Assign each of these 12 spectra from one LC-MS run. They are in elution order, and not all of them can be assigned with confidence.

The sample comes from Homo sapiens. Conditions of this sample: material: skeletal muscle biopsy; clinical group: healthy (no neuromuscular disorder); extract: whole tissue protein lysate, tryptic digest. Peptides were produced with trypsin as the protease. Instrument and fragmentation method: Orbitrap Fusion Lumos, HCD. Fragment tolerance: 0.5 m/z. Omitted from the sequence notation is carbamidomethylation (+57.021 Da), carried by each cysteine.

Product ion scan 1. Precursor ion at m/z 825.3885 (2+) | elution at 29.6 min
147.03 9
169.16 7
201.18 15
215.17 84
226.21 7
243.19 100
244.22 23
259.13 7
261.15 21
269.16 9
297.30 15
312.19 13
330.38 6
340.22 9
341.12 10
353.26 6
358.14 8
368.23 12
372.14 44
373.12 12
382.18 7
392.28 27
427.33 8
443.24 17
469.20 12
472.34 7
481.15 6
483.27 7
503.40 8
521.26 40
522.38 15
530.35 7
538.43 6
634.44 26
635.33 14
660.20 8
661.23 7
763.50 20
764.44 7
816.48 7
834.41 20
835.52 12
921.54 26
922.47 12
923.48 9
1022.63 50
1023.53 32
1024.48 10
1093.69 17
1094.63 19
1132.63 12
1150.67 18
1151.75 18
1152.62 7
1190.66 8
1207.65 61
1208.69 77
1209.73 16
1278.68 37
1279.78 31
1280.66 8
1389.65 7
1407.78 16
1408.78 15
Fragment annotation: y1 +K = 147.03; y2 +N = 261.15; y3 +M = 392.28; y4 +E = 521.26; y5 +I = 634.44; y6 +Q[+0.9840] = 763.50; y7 +A = 834.41; y8 +S = 921.54; y9 +T = 1022.63; y10 +A = 1093.69; y11 +G = 1150.67; y12 +G = 1207.65; y13 +A = 1278.68; y14 +E = 1407.78; b2 +LE = 243.19; b3 +E = 372.14; b4 +A = 443.24; y10-H2O++ = 538.43; y11-H2O = 1132.63; y12-NH3 = 1190.66; b2-NH3 = 226.21; b5-NH3 = 483.27; a2 = 215.17; a5 = 472.34; b3 M+1 = 373.12; y4 M+1 = 522.38; y5 M+1 = 635.33; y6 M+1 = 764.44; y7 M+1 = 835.52; y8 M+1 = 922.47; y9 M+1 = 1023.53; y13 M+1 = 1279.78; y14 M+1 = 1408.78
Best hit: LEEAGGATSAQ[+0.9840]IEMNK
ID confidence: strong, 95%
Order not shown by the fragments: L1-E2

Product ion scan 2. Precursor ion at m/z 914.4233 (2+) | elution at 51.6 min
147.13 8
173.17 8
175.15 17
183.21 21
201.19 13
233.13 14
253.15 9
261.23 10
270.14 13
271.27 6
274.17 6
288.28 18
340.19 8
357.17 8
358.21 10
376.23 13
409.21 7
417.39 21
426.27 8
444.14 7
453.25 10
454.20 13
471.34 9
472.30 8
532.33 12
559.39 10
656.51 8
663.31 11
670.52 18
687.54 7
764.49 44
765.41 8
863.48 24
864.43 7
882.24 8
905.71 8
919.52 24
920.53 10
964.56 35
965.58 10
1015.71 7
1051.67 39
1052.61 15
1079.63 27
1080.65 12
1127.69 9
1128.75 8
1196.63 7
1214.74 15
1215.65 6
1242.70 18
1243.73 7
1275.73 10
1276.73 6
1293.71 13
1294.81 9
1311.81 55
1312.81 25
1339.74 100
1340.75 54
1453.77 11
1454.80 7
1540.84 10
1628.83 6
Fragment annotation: y1 +R = 175.15; y3 +EL = 417.39; y4 +D = 532.33; y5 +M = 663.31; y6 +T = 764.49; y7 +V = 863.48; y8 +T = 964.56; y9 +S[+27.9949] = 1079.63; y10 +Y = 1242.70; y11 +P = 1339.74; y11++ = 670.52; y12 +N = 1453.77; b2 +IS = 201.19; b8 = 864.43; b2-H2O = 183.21; b3-H2O = 270.14; b4-H2O = 357.17; b4-NH3 = 358.21; b5-H2O = 471.34; a2 = 173.17; b3 or y2 = 288.28; y13 or b14 = 1540.84; p-H2O++ = 905.71; y6 M+1 = 765.41; y9 M+1 = 1080.65; y10 M+1 = 1243.73; y11 M+1 = 1340.75; y12 M+1 = 1454.80
Best hit: ISSSNPYS[+27.9949]TVTMDELR
ID confidence: strong, 85%
Protein: Alpha-actinin-2 (ACTN2, P35609); Residues: 593-608; Order not shown by the fragments: I1-S2, E14-L15

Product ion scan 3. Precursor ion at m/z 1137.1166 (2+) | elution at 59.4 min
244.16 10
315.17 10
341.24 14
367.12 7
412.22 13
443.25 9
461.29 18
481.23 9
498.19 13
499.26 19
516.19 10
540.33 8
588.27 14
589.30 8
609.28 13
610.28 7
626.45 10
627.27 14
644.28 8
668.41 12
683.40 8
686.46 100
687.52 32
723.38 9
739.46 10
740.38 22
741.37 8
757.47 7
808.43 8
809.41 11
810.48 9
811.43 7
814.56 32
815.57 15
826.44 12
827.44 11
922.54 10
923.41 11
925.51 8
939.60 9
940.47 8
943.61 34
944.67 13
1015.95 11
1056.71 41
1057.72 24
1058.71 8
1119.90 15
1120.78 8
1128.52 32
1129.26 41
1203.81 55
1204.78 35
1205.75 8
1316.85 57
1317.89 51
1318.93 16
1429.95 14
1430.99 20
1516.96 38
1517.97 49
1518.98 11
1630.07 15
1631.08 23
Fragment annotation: y5 = 461.29; y7 +PQ = 686.46; y8 +K = 814.56; y9 +E = 943.61; y10 +I = 1056.71; y11 +F = 1203.81; y12 +L = 1316.85; y13 +I = 1429.95; y14 +S = 1516.96; y15 +L = 1630.07; y17++ +SQ = 923.41; b2 +QN[+0.9840] = 244.16; b3 +A = 315.17; b5 +NS = 516.19; b6 +Q = 644.28; b7 +L = 757.47; y5-H2O = 443.25; y7-H2O = 668.41; y9-H2O = 925.51; b4-NH3 = 412.22; b5-H2O = 498.19; b5-NH3 = 499.26; b6-H2O = 626.45; b6-NH3 = 627.27; b7-H2O = 739.46; b7-NH3 = 740.38; b8-H2O = 826.44; b9-H2O = 939.60; p-H2O++ = 1128.52; y7 M+1 = 687.52; b7-NH3 M+1 = 741.37; y9 M+1 = 944.67; y10 M+1 = 1057.72; y11 M+1 = 1204.78; y12 M+1 = 1317.89
Best hit: QN[+0.9840]ANSQLSILFIEKPQGGTVK
ID confidence: weak, 50%
Other possibilities: Q[+0.9840]NANSQLSILFIEKPQGGTVK [weak, 45%]
Protein: Myosin-binding protein C, slow-type (MYBPC1, Q00872); Residues: 50-70

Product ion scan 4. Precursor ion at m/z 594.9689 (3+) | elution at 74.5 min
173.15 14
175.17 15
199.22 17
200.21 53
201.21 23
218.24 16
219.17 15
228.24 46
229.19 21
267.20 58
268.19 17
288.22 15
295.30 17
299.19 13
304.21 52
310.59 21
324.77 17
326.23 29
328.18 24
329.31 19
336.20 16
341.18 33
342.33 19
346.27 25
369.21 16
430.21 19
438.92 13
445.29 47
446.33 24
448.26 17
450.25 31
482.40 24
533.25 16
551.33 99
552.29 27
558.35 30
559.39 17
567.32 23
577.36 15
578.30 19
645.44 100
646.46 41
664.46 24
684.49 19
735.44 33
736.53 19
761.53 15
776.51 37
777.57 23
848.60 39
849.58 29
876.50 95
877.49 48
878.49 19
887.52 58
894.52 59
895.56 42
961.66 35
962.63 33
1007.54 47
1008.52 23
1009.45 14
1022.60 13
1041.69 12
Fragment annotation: y2 +AK = 218.24; y3 +Q = 346.27; y4 +V = 445.29; y5 +I = 558.35; y6 +S = 645.44; y7 +M = 776.51; y9 +DM = 1022.60; b2 +[+27.9949]-GI = 199.22; b3 +H = 336.20; b4 +N = 450.25; b5 +T = 551.33; b6++ +P = 324.77; b7 +L = 761.53; b8 +D = 876.50; b8++ = 438.92; b9 +M = 1007.54; y2-H2O = 200.21; b5-H2O = 533.25; b5 M+1 = 552.29; y6 M+1 = 646.46; y7 M+1 = 777.57; b8 M+1 = 877.49; b9 M+1 = 1008.52
Best hit: [+27.9949]-GIHNTPLDMMSIVQAK
ID confidence: strong, 90%
Protein: Nebulin (NEB, P20929); Order not shown by the fragments: G1-I2, A15-K16

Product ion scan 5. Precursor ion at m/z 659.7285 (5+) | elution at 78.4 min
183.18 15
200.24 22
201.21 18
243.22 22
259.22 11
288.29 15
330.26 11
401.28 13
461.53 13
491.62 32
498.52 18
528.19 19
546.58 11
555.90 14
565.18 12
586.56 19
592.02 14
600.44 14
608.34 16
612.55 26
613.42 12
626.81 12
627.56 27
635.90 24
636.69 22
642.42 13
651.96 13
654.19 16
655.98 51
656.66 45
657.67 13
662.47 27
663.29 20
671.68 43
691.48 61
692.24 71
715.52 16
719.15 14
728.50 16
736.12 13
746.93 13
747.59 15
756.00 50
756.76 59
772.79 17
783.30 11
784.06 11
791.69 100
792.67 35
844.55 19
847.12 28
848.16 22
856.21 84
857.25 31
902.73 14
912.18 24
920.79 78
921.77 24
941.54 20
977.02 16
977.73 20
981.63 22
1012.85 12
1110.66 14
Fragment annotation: y2 +LR = 288.29; y3 +I = 401.28; y5 +GK = 586.56; y6 +E = 715.52; y7 +E = 844.55; y8 +H = 981.63; y8++ = 491.62; y9 +E = 1110.66; y9++ = 555.90; y10++ +L = 612.55; y12++ +AS = 691.48; y13++ +E = 756.00; y14++ +A = 791.69; y15++ +E = 856.21; y16++ +E = 920.79; y17++ +L = 977.02; y17+++ = 651.96; y18++ +A = 1012.85; b12++ = 671.68; b13++ +L = 728.50; a3 = 330.26
Best hit: Q[+0.9840]VEQEKSELQAALEEAEASLEHEEGKILR
ID confidence: very weak, 25%
Other possibilities: QVEQEKSELQ[+0.9840]AALEEAEASLEHEEGKILR [very weak, 25%]; QVEQ[+0.9840]EKSELQAALEEAEASLEHEEGKILR [very weak, 20%]; QVEQEKSELQAALEEAEASLEHEEGKILR isolated at M+1 [very weak, 15%]
Protein: Myosin-1 (MYH1, P12882); Residues: 1536-1564

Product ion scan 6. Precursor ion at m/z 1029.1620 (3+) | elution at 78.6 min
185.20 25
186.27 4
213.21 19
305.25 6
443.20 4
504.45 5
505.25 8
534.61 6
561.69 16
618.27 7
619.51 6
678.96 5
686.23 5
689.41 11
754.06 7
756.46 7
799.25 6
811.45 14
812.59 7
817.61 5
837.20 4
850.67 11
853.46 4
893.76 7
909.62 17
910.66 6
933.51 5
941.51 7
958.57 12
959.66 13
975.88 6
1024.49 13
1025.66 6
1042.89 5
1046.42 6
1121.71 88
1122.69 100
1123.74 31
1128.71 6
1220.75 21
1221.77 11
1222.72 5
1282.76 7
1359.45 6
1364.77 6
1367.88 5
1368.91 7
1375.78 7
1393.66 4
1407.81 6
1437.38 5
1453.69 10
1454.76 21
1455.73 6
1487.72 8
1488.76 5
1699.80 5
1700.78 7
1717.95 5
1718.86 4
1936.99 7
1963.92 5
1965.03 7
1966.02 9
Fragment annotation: none
Best hit: not identified

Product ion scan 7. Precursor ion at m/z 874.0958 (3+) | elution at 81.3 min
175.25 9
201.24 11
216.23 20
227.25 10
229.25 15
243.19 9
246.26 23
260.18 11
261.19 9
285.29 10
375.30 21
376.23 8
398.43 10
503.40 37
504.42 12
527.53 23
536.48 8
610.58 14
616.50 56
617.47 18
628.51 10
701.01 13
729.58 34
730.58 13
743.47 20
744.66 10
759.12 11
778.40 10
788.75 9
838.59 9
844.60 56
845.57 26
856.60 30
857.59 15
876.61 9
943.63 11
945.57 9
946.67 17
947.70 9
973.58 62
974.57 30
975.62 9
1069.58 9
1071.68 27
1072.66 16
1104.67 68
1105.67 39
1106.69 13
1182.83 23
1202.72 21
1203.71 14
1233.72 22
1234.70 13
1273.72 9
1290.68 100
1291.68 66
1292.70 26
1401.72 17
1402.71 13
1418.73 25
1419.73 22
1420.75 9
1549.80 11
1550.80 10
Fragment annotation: y1 +R = 175.25; y2 +A = 246.26; y3 +E = 375.30; y4 +Q = 503.40; y5 +L = 616.50; y6 +I = 729.58; y7 +D = 844.60; y8 +E = 973.58; y9 +M = 1104.67; y10 +E = 1233.72; y11 +G = 1290.68; y12 +Q = 1418.73; y13 +M = 1549.80; b2 +KK[+27.9949] = 285.29; b3 +L = 398.43; b5 +ET = 628.51; b6 +D = 743.47; b7 +I = 856.60; b8 +S = 943.63; b9 +Q = 1071.68; b9++ = 536.48; b10 +M = 1202.72; b13++ +QGE = 759.12; b16++ +MED = 946.67; y2-NH3 = 229.25; y11-NH3 = 1273.72; y12-NH3 = 1401.72; b7-H2O = 838.59; b4 or b9-H2O++ = 527.53; y4 M+1 = 504.42; y5 M+1 = 617.47; y6 M+1 = 730.58; b6 M+1 = 744.66; y7 M+1 = 845.57; b7 M+1 = 857.59; y8 M+1 = 974.57; b9 M+1 = 1072.66; y9 M+1 = 1105.67; b10 M+1 = 1203.71; y10 M+1 = 1234.70; y11 M+1 = 1291.68; y12-NH3 M+1 = 1402.71; y12 M+1 = 1419.73; y13 M+1 = 1550.80
Best hit: KK[+27.9949]LETDISQMQGEMEDILQEAR
ID confidence: weak, 60%
Other possibilities: K[+27.9949]KLETDISQMQGEMEDILQEAR [very weak, 25%]
Protein: Myosin-2 (MYH2, Q9UKX2); Residues: 1734-1755

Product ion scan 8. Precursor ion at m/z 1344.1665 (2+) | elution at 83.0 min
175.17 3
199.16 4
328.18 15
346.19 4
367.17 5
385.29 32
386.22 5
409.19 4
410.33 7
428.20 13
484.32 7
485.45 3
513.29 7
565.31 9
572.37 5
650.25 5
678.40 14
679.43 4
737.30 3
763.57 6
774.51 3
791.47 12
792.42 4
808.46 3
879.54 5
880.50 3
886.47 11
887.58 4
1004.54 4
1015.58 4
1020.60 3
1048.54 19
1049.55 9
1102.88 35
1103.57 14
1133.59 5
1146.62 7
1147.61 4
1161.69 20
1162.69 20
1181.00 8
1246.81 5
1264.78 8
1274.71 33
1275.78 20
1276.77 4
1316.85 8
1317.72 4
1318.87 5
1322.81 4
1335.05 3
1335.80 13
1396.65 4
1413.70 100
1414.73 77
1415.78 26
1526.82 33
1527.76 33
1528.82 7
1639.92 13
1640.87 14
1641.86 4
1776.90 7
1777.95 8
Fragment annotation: y1 +R = 175.17; y3 +SF = 409.19; y4 +Y = 572.37; y7 +GQE = 886.47; y8 +E = 1015.58; y9 +M = 1146.62; y11 +GL = 1316.85; y12 +P = 1413.70; y13 +L = 1526.82; y14 +L = 1639.92; y15 +H = 1776.90; y19++ = 1102.88; y21++ +GV = 1181.00; b2 +[+27.9949]-VA = 199.16; b3 +E = 328.18; b4 +G = 385.29; b5 +V = 484.32; b10 = 1048.54; b11 +L = 1161.69; b12 +L = 1274.71; y12-NH3 = 1396.65; b4-H2O = 367.17; a10 = 1020.60; a11 = 1133.59; a12 = 1246.81; b4 M+1 = 386.22; b5 M+1 = 485.45; y7 M+1 = 887.58; b10 M+1 = 1049.55; y9 M+1 = 1147.61; b12 M+1 = 1275.78; y11 M+1 = 1317.72; y12 M+1 = 1414.73; y13 M+1 = 1527.76; y14 M+1 = 1640.87; y15 M+1 = 1777.95
Best hit: [+27.9949]-VAEGVPTTQHLLPGLMEGQEYSFR
ID confidence: strong, 90%
Protein: Titin (TTN, Q8WZ42); Residues: 14960-14983; Order not shown by the fragments: V1-A2, P6-Q9, G14-L15, G18-E20, S22-F23

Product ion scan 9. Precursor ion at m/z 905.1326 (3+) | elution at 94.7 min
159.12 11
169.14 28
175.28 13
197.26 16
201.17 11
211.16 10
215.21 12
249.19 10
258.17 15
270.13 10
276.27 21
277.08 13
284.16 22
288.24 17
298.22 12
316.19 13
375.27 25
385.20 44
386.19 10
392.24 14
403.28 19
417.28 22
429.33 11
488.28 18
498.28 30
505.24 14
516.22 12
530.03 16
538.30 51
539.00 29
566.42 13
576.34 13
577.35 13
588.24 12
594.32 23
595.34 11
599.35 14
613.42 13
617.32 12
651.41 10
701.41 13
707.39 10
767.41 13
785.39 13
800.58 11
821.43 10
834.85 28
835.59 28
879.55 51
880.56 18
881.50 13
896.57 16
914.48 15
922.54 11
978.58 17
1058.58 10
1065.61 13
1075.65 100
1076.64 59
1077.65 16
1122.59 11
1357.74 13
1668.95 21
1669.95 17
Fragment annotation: none
Best hit: none found

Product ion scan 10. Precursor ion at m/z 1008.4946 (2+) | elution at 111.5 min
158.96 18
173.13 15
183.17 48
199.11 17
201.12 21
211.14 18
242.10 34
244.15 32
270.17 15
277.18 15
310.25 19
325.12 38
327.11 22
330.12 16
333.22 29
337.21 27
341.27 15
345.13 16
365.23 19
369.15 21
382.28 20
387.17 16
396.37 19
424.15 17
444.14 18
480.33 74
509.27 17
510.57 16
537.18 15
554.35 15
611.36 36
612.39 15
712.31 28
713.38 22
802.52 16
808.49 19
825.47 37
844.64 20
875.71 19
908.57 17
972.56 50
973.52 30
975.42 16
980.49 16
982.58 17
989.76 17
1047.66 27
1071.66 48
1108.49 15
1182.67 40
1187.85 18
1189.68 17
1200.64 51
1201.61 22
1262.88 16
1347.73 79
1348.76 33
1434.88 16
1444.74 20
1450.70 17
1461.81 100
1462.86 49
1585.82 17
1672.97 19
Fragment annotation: y3 +GEK = 333.22; y4 +F = 480.33; y5 +M = 611.36; y6 +T = 712.31; y7 +L = 825.47; y8 +F = 972.56; y9 +V = 1071.66; y10 +T[+27.9949] = 1200.64; y11 +F = 1347.73; y12 +N = 1461.81; y16++ = 908.57; b2 +EA = 201.12; b4 +SG = 345.13; y7-NH3 = 808.49; y12-NH3 = 1444.74; b2-H2O = 183.17; b3-H2O = 270.17; b4-H2O = 327.11; b5-H2O = 424.15; a2 = 173.13; y5 M+1 = 612.39; y8 M+1 = 973.52; y10 M+1 = 1201.61; y11 M+1 = 1348.76; y12 M+1 = 1462.86
Best hit: EASGPINFT[+27.9949]VFLTMFGEK
ID confidence: strong, 90%
Protein: Myosin regulatory light chain 11 (MYL11, Q96A32); Residues: 73-90; Order not shown by the fragments: E1-A2, S3-G4, P5-I6, G16-K18

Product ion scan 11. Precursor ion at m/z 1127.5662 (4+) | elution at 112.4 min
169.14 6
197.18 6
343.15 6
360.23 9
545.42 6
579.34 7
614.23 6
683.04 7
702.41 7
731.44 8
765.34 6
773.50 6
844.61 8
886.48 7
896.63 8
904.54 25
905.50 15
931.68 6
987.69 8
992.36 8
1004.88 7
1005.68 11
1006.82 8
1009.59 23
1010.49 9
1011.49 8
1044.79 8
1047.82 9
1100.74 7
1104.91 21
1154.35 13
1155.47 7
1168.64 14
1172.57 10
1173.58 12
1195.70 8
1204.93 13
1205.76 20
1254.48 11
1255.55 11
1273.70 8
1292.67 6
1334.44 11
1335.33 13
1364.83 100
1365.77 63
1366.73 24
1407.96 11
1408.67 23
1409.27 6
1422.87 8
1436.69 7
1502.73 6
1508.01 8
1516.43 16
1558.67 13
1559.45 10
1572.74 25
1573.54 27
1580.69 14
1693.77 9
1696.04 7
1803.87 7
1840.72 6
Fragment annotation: y8 = 904.54; y9 +T = 1005.68; y10 +Y = 1168.64; y12 +PV = 1364.83; y12++ = 683.04; y17++ = 1047.82; y18++ +N = 1104.91; y19++ +V = 1154.35; y21++ +VT = 1254.48; y22++ +C = 1334.44; y23++ +F = 1407.96; b6 = 765.34; b7 +M = 896.63; b8 +I = 1009.59; b9 +Y = 1172.57; b10 +T = 1273.70; b11 +Y = 1436.69; b13 +SG = 1580.69; b14 +L = 1693.77; b23++ = 1422.87; b25++ +WL = 1572.74; y8-H2O = 886.48; y9-H2O = 987.69; y20-H2O++ = 1195.70; a11 = 1408.67; y20++ or y30+++ = 1204.93; y8 M+1 = 905.50; y9 M+1 = 1006.82; b8 M+1 = 1010.49; y12 M+1 = 1365.77
Best hit: DRYGSWMIYTYSGLFCVTVNPYK[+42.0470]WLPVYTPEVVAAYR
ID confidence: moderate, 80%

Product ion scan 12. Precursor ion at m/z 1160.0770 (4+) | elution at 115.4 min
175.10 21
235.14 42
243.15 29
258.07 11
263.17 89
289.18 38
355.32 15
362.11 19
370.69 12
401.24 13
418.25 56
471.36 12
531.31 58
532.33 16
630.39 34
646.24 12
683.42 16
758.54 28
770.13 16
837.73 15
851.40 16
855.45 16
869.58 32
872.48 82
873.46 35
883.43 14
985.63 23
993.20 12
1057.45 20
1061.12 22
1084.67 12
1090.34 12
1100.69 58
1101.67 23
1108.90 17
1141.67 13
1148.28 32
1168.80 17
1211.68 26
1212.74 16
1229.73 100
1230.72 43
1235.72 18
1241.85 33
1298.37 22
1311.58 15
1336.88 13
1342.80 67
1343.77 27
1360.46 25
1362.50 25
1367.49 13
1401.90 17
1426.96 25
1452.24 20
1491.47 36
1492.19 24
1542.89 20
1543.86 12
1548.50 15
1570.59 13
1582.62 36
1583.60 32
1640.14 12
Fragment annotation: y1 +R = 175.10; y2 +N = 289.18; y3 +E = 418.25; y4 +I = 531.31; y5 +V = 630.39; y6 +Q = 758.54; y7 +N = 872.48; y8 +L = 985.63; y9 +D = 1100.69; y10 +E = 1229.73; y11 +L = 1342.80; y13 +SL = 1542.89; y22++ = 1336.88; b2 +VY = 263.17; b3 +V = 362.11; b6 +SSF = 683.42; b7 +W = 869.58; b20++ = 1241.85; b21++ +L = 1298.37; b22++ +Q = 1362.50; b23++ +E = 1426.96; b24++ +E = 1491.47; y3-NH3 = 401.24; y7-NH3 = 855.45; y10-H2O = 1211.68; b7-H2O = 851.40; a2 = 235.14; y4 M+1 = 532.33; y7 M+1 = 873.46; y9 M+1 = 1101.67; y10-H2O M+1 = 1212.74; y10 M+1 = 1230.72; y11 M+1 = 1343.77; y13 M+1 = 1543.86
Best hit: VYVSSFWPQEYKPDTHQELFLQEEISLLEDLNQVIENR isolated at M+1
ID confidence: weak, 50%
Other possibilities: VYVSSFWPQEYKPDTHQ[+0.9840]ELFLQEEISLLEDLNQVIENR [very weak, 15%]; VYVSSFWPQ[+0.9840]EYKPDTHQELFLQEEISLLEDLNQVIENR [very weak, 15%]; VYVSSFWPQEYKPDTHQELFLQ[+0.9840]EEISLLEDLNQVIENR [very weak, 5%]
Protein: Sarcalumenin (SRL, Q86TD4); Residues: 288-325